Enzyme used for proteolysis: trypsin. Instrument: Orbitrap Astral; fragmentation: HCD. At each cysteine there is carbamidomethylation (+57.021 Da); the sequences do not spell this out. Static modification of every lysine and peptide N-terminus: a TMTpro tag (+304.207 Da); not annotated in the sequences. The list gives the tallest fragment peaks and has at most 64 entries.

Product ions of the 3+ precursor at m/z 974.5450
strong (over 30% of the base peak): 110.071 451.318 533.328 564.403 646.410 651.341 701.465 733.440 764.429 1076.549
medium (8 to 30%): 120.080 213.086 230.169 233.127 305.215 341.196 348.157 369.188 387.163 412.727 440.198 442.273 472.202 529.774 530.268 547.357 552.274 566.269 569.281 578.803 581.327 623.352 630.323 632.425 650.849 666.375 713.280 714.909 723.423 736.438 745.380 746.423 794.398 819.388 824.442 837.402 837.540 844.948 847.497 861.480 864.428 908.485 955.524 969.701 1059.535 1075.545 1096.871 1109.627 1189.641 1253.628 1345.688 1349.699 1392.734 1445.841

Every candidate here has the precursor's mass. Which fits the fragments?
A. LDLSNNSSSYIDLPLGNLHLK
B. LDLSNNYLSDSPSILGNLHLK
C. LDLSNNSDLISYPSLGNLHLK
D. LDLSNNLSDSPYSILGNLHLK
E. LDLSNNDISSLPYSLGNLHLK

Select E (LDLSNNDISSLPYSLGNLHLK). Match counts for b and y ions: 7 for A, 7 for B, 9 for C, 7 for D and 11 for E.

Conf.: 99%
Annotation: 451.318 = y1, 564.403 = y2, 701.465 = y3, 1445.841 = y10, 723.423 = y10++, 533.328 = b2, 646.410 = b3, 733.440 = b4, 847.497 = b5, 1076.549 = b7, 1189.641 = b8, 666.375 = y9-NH3++, 714.909 = y10-NH3++, 1059.535 = b7-NH3, 1345.688 = b10-H2O, 348.157 = int(PYS), 110.071 = imm H, 305.215 = whole tag